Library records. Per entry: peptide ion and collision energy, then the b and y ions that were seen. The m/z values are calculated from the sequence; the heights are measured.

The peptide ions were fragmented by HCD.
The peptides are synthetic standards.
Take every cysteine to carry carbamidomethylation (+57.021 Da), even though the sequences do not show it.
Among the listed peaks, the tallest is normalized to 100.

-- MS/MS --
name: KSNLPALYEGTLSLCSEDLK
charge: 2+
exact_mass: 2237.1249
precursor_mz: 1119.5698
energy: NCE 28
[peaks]
260.197,60 [y2] 375.224,14 [y3] 443.261,100 [b4] 540.314,9 [b5] 591.298,17 [y5]
611.351,15 [b6] 724.435,50 [b7] 751.329,12 [y6] 887.499,48 [b8] 898.443,14 [y16++]
951.445,16 [y8] 1016.541,36 [b9] 1222.598,50 [y11] 1351.641,35 [y12] 1514.704,27 [y13]
1795.878,43 [y16]

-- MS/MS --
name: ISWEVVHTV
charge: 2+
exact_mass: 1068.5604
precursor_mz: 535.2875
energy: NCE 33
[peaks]
110.071,23 [imm. H] 118.086,16 [y1] 201.123,55 [b2] 219.134,17 [y2] 356.193,100 [y3]
435.229,12 [y7++] 455.261,33 [y4] 554.330,34 [y5] 683.372,70 [y6] 851.441,20 [b7]
869.452,39 [y7] 956.484,76 [y8]

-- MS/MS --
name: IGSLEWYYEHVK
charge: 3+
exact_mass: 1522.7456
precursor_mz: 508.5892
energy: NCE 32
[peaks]
147.113,16 [y1] 171.113,25 [b2] 192.124,1 [y3++] 246.181,15 [y2] 258.145,29 [b3]
338.177,9 [y5++] 371.229,2 [b4] 383.240,40 [y3] 419.708,10 [y6++] 500.271,7 [b5]
512.283,36 [y4] 512.748,12 [y7++] 577.269,7 [y8++] 633.811,7 [y9++] 675.346,100 [y5]
677.327,7 [y10++] 686.351,5 [b6] 705.838,20 [y11++] 838.409,85 [y6] 849.414,1 [b7]
1024.489,65 [y7] 1153.531,26 [y8] 1266.615,3 [y9]

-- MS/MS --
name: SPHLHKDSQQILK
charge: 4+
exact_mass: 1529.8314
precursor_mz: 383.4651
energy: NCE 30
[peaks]
147.113,100 [y1] 185.092,25 [b2] 260.197,72 [y2] 322.151,6 [b3] 344.174,12 [b9+++]
373.281,26 [y3] 408.212,5 [b7++] 449.589,13 [y11+++] 481.940,6 [y12+++] 501.340,6 [y4]
515.757,14 [b9++] 579.786,4 [b10++] 605.351,15 [y10++]